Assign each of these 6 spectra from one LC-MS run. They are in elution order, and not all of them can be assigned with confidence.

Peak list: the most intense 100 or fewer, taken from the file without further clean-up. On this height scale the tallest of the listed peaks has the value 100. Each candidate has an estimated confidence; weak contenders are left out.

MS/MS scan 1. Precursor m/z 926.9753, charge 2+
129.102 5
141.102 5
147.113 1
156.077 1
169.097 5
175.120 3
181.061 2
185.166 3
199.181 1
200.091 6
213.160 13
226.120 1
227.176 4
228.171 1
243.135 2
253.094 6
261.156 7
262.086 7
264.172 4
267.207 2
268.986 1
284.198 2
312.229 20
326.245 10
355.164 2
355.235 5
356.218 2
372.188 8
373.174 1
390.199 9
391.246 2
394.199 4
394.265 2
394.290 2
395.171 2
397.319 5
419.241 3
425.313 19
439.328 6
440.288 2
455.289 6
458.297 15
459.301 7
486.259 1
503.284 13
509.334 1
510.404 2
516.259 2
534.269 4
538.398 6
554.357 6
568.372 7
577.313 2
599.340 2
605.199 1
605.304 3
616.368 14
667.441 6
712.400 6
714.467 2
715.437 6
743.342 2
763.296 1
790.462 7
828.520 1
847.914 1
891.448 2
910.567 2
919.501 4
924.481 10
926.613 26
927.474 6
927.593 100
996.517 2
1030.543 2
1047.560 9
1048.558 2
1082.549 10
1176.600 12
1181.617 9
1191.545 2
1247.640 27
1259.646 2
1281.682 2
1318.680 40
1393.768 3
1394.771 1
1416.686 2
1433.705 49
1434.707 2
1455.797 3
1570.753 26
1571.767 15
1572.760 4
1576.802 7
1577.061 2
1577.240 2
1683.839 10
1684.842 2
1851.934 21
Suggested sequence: APLHDAAEQEQLNFIR via the M+1 peak
P(correct): 99%
Peak assignments: 175.120: y1 | 790.462: y6 | 919.501: y7 | 1047.560: y8 | 1176.600: y9 | 1247.640: y10 | 1318.680: y11 | 1433.705: y12 | 1570.753: y13 | 1683.839: y14 | 169.097: b2 | 419.241: b4 | 534.269: b5 | 605.304: b6 | 1030.543: y8-NH3 | 1416.686: y12-NH3 | 264.172: b3-H2O | 516.259: b5-H2O | 141.102: a2 | 391.246: a4 | 577.313: a6 | 1851.934: precursor | 395.171: internal-HDAA | 1048.558: y8 M+1 | 1434.707: y12 M+1 | 1571.767: y13 M+1 | 1572.760: y13 M+2 | 1684.842: y14 M+1

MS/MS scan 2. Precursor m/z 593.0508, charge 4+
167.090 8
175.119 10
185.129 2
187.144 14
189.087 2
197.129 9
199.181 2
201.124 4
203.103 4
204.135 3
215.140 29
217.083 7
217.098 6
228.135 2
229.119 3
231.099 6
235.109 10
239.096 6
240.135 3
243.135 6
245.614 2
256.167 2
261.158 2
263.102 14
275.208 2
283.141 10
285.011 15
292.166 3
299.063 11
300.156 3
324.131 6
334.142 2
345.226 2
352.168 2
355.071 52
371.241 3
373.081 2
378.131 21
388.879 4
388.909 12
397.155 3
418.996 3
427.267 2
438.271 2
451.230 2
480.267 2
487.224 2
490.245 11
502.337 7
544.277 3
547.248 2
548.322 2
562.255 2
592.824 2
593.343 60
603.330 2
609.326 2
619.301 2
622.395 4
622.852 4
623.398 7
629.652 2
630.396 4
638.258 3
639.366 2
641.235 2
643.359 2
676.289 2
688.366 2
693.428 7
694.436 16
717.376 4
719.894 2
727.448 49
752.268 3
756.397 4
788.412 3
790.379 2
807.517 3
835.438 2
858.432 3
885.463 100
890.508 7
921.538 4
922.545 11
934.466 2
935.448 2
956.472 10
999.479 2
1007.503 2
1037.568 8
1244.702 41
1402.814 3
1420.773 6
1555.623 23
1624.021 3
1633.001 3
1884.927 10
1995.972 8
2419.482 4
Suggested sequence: ELLEDAMEH(cam)PEKYPQLTIR
P(correct): 90%
Peak assignments: 175.119: y1 | 502.337: y4 | 630.396: y5 | 727.448: y6 | 890.508: y7 | 1244.702: y10 | 622.852: y10++ | 719.894: y11++ | 480.267: y11+++ | 885.463: y14++ | 1884.927: y15 | 1007.503: y16++ | 243.135: b2 | 676.289: b11++ | 371.241: y3-H2O | 1420.773: y11-H2O | 934.466: y15-NH3++ | 1995.972: y16-H2O | 215.140: a2

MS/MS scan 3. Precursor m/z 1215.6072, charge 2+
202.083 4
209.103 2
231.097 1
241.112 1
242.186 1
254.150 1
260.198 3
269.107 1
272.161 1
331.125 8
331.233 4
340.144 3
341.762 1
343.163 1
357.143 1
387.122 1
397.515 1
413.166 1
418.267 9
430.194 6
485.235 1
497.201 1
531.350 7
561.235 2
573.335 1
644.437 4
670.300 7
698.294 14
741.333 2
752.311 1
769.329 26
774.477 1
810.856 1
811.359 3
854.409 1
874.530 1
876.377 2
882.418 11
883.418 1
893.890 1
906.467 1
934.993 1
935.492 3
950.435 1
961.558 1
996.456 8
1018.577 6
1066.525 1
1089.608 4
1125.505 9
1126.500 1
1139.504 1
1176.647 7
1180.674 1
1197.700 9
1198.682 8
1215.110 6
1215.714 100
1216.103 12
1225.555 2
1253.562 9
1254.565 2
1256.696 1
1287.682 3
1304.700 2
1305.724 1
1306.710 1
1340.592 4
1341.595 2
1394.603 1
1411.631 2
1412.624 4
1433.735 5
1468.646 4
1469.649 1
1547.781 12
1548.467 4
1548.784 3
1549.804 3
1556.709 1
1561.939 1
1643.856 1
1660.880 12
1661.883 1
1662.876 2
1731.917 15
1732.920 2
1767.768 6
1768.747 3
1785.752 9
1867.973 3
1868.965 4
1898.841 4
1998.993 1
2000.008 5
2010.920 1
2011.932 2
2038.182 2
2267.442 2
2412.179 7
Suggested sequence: SNEVMHALNEQSAGSTQ(deam)ILSAIK via the M+1 peak
P(correct): 90%
Peak assignments: 260.198: y2 | 331.233: y3 | 418.267: y4 | 531.350: y5 | 644.437: y6 | 874.530: y8 | 961.558: y9 | 1018.577: y10 | 1089.608: y11 | 1176.647: y12 | 1304.700: y13 | 1433.735: y14 | 1547.781: y15 | 1660.880: y16 | 1731.917: y17 | 1868.965: y18 | 934.993: y18++ | 2000.008: y19 | 202.083: b2 | 331.125: b3 | 430.194: b4 | 561.235: b5 | 698.294: b6 | 769.329: b7 | 882.418: b8 | 996.456: b9 | 1125.505: b10 | 1253.562: b11 | 1340.592: b12 | 1411.631: b13 | 1468.646: b14 | 1898.841: b18 | 2011.932: b19 | 242.186: y2-H2O | 1287.682: y13-NH3 | 1643.856: y16-NH3 | 413.166: b4-NH3 | 752.311: b7-NH3 | 1394.603: b13-NH3 | 1767.768: b17-H2O | 1768.747: b17-NH3 | 670.300: a6 | 741.333: a7 | 1215.110: precursor++ | 209.103: internal-HA | 231.097: internal-TQ(deam) | 241.112: internal-MH-CO | 254.150: internal-LSA-H2O | 269.107: internal-MH | 272.161: internal-LSA | 340.144: internal-MHA | 343.163: internal-NEV | 485.235: internal-LNEQ | 883.418: b8 M+1 | 935.492: y18++ M+1 | 1126.500: b10 M+1 | 1254.565: b11 M+1 | 1341.595: b12 M+1 | 1412.624: b13 M+1 | 1469.649: b14 M+1 | 1548.784: y15 M+1 | 1661.883: y16 M+1 | 1662.876: y16 M+2 | 1732.920: y17 M+1

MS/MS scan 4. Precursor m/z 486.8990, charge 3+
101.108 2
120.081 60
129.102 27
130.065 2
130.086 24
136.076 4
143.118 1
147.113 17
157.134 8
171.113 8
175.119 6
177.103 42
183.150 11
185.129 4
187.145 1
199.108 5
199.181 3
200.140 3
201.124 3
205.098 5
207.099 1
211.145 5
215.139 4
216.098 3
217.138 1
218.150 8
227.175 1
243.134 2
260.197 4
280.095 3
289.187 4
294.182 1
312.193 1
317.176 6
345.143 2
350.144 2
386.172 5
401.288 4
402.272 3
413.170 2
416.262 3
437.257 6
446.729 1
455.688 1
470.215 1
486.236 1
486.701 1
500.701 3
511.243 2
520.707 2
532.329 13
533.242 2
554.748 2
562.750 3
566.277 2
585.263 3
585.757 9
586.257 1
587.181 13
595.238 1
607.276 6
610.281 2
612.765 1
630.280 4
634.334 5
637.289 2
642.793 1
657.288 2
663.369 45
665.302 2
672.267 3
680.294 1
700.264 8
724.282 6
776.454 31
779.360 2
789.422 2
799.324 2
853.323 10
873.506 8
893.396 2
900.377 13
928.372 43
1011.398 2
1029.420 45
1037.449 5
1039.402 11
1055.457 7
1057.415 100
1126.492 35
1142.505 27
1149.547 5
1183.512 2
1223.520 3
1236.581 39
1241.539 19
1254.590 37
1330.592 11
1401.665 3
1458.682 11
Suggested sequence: GFSQEIVEEIAAK plus a calcium ion in place of two protons (+37.947 Da), site not determined
P(correct): 90%
Peak assignments: 147.113: y1 | 218.150: y2 | 289.187: y3 | 402.272: y4 | 1254.590: y11 | 1401.665: y12 | 205.098: b2 | 587.181: b5 | 700.264: b6 | 799.324: b7 | 928.372: b8 | 1057.415: b9 | 1241.539: b11 | 129.102: y1-H2O | 130.086: y1-NH3 | 200.140: y2-H2O | 201.124: y2-NH3 | 511.243: y9-H2O++ | 1149.547: y10-H2O | 1236.581: y11-H2O | 1039.402: b9-H2O | 1223.520: b11-H2O | 177.103: a2 | 672.267: a6 | 900.377: a8 | 1029.420: a9 | 1458.682: precursor | 157.134: internal-IA-CO | 185.129: internal-IA | 215.139: internal-EI-CO | 216.098: internal-SQ | 243.134: internal-EI | 101.108: imm(K) | 120.081: imm(F)

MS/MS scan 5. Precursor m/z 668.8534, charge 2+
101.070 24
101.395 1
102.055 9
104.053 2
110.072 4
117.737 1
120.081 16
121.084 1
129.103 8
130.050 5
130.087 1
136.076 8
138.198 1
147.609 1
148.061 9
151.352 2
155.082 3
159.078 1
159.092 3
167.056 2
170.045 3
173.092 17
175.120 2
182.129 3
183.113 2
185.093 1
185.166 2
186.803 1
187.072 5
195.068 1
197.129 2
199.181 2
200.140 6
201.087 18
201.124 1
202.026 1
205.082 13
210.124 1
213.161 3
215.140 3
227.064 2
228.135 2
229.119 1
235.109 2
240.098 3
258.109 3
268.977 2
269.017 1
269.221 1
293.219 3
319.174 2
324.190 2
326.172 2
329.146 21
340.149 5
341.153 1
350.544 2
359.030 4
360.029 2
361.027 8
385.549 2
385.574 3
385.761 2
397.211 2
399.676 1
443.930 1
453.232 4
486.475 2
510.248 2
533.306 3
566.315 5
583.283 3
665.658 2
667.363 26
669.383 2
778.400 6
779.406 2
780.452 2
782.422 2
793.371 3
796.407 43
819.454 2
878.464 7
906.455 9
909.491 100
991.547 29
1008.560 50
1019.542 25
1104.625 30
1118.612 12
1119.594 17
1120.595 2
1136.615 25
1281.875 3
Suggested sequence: AEQVLETLLIGE plus a sodium ion in place of a proton (+21.982 Da), site not determined
P(correct): 90%
Peak assignments: 170.045: y1 | 227.064: y2 | 340.149: y3 | 453.232: y4 | 566.315: y5 | 796.407: y7 | 909.491: y8 | 1008.560: y9 | 1136.615: y10 | 201.087: b2 | 329.146: b3 | 778.400: y7-H2O | 1118.612: y10-H2O | 1119.594: y10-NH3 | 173.092: a2 | 185.166: internal-VL-CO | 197.129: internal-TL-H2O | 200.140: internal-QV-CO | 213.161: internal-VL | 215.140: internal-TL | 228.135: internal-QV | 240.098: internal-EQ-H2O | 258.109: internal-EQ | 101.070: imm(Q) | 102.055: imm(E) | 341.153: y3 M+1 | 779.406: y7-H2O M+1 | 1120.595: y10-NH3 M+1

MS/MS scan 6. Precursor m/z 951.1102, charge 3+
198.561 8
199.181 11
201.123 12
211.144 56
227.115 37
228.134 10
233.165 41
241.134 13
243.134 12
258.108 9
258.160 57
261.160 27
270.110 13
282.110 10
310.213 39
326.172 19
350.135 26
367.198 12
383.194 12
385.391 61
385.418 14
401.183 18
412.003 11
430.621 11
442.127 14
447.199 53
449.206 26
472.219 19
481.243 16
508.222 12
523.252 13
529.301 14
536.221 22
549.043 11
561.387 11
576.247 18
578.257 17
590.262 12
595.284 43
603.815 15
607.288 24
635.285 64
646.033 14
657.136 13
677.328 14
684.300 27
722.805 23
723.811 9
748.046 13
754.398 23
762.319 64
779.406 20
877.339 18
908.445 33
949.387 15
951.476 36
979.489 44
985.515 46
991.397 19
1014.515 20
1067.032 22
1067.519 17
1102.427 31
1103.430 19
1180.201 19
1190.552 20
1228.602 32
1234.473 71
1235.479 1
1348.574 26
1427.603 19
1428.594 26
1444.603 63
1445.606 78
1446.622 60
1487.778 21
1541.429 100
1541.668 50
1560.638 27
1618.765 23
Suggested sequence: VAYDMGGVMEQVSLENM(ox)AEAINNYGK via the M+2 peak
P(correct): 60%
Alternative assignments: VAYDMGGVM(ox)EQVSLENMAEAINNYGK via the M+2 peak 15%; VAYDM(ox)GGVMEQVSLENMAEAINNYGK via the M+2 peak 10%
Positional isomers that this scan does not fully resolve.
Peak assignments under the best match: 367.198: y3 | 481.243: y4 | 595.284: y5 | 779.406: y7 | 908.445: y8 | 979.489: y9 | 449.206: b4 | 578.257: y5-NH3

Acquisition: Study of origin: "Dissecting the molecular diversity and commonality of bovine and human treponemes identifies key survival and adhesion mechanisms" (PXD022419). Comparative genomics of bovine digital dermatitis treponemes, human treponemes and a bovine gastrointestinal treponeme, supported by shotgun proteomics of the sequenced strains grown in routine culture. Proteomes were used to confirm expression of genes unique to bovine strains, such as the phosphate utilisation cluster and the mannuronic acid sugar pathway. Sample conditions: organism: Treponema phagedenis; material: cell pellet. Protease: trypsin. These spectra were measured on Q Exactive.